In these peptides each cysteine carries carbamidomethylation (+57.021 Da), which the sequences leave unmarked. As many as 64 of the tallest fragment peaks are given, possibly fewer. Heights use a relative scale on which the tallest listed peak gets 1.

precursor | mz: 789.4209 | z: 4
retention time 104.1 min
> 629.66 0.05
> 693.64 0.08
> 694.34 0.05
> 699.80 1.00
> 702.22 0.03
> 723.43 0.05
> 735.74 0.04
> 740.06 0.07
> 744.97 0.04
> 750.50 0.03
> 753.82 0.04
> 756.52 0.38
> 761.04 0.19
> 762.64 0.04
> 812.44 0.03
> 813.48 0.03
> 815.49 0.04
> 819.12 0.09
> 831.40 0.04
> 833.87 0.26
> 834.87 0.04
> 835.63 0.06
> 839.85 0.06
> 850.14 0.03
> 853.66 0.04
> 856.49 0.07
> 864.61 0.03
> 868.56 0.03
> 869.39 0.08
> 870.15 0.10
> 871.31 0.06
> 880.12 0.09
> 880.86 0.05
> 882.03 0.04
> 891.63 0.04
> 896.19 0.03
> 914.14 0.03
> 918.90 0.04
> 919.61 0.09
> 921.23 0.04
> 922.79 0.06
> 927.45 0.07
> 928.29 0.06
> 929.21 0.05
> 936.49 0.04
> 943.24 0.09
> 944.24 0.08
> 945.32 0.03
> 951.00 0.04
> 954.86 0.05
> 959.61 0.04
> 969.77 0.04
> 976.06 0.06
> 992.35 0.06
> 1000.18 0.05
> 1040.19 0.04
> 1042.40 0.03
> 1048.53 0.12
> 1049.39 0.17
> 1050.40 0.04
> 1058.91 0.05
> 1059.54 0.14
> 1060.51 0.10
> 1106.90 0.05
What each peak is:
* 1049.39 = y9
* 833.87 = y14++
* 943.24 = y16++
* 1048.53 = y18++
* 699.80 = y18+++
* 880.12 = y23+++
* 702.22 = b6
* 1059.54 = b9
* 1050.40 = y9 isotope
* 1060.51 = b9 isotope
Putative IDs:
* DCNKAIELDPNFAKAYVRKAQALFMLK (99%)
Matched intensity: 39%
Cleavages seen: 6 of 26
Measured neutral mass: 3153.654 Da
Order taken from the database: D1-K4, A5-I6, E7-D9, P10-N11, F12-A13, K14-R18, K19-K27

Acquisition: Source species: Schizosaccharomyces pombe OY26. Recorded for this sample: strain: oy26; material: whole cell lysate; extract: in-gel digest with AspN. Cleaved with Asp-N. Fragmentation by CID; spectra measured on LTQ Orbitrap Elite. Fragment m/z values are accurate only to about 0.5.